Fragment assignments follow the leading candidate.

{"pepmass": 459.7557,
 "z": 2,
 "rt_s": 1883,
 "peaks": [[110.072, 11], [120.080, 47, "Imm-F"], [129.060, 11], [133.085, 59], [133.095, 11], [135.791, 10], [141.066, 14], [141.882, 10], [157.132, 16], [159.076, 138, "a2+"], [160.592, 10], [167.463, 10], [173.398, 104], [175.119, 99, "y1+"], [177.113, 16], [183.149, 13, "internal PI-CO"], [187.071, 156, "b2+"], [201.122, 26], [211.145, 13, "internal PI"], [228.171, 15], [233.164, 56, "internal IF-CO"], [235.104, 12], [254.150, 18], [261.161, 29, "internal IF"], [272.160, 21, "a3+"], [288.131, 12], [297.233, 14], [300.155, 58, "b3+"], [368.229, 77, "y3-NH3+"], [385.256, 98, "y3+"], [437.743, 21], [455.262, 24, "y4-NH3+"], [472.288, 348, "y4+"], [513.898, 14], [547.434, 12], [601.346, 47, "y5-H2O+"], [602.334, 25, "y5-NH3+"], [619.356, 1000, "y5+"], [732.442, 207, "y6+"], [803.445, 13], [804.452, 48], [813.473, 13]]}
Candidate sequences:
- DAIFSPIR (confidence 99%)
Modifications: none
Calculated mass: 917.4971 Da
Bond coverage: 5 of 7
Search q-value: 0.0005
Organism: Ferrimicrobium acidiphilum
Measured neutral mass: 917.497 Da
Cleavage: one end was not made by the enzyme

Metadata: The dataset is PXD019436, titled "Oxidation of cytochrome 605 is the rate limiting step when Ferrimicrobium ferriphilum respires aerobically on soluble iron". Species sampled: Ferrimicrobium acidiphilum DSM 19497. The sample: run type: fraction series; strain: DSM 19497; material: cells; fraction: basic reverse phase fraction 09. Protease used: trypsin. For these measurements the instrument was Orbitrap Fusion and fragmentation was done by HCD.